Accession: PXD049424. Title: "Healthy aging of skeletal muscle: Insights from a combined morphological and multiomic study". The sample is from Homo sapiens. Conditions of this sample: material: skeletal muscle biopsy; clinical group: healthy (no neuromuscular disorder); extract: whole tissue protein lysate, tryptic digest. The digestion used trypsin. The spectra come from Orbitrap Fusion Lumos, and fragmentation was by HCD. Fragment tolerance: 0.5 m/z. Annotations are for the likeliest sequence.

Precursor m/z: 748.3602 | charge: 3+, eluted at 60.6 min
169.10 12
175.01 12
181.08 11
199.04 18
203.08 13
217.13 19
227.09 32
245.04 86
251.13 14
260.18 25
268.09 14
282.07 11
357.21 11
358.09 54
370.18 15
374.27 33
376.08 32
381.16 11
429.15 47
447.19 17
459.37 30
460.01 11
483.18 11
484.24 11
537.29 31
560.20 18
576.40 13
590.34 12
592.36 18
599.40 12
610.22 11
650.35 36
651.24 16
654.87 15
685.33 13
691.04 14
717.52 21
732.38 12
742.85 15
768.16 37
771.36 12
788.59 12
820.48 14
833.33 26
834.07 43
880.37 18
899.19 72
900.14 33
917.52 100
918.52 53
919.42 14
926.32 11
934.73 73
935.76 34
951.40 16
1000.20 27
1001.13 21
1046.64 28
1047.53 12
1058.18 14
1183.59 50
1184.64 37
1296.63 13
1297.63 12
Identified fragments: {"y2": 260.18, "y3": 374.27, "y4": 537.29, "y5": 650.35, "y7": 820.48, "y8": 917.52, "y8++": 459.37, "y9": 1046.64, "y10": 1183.59, "y10++": 592.36, "y11": 1296.63, "y12++": 717.52, "y13++": 768.16, "y14++": 833.33, "y15++": 899.19, "y16++": 934.73, "y17++": 1000.20, "b2": 245.04, "b3": 376.08, "b4": 447.19, "b10++": 599.40, "y3-NH3": 357.21, "y6-NH3": 732.38, "b2-H2O": 227.09, "b3-H2O": 358.09, "b4-H2O": 429.15, "b5-H2O": 560.20, "b10-H2O++": 590.34, "b11-H2O++": 654.87, "a2": 217.13, "y5 isotope": 651.24, "y8 isotope": 918.52, "y9 isotope": 1047.53, "y10 isotope": 1184.64, "y11 isotope": 1297.63}
Likeliest peptide: EDMAMMTHLHEPAVLYNLK, probability 99%
Calculated mass: 2242.0585 Da
Intensity explained: 71%
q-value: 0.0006
Precursor neutral mass: 2242.059 Da
Peptide ends: one end was not made by the enzyme
Stretches of unproven order: E1-D2, A13-V14, L18-K19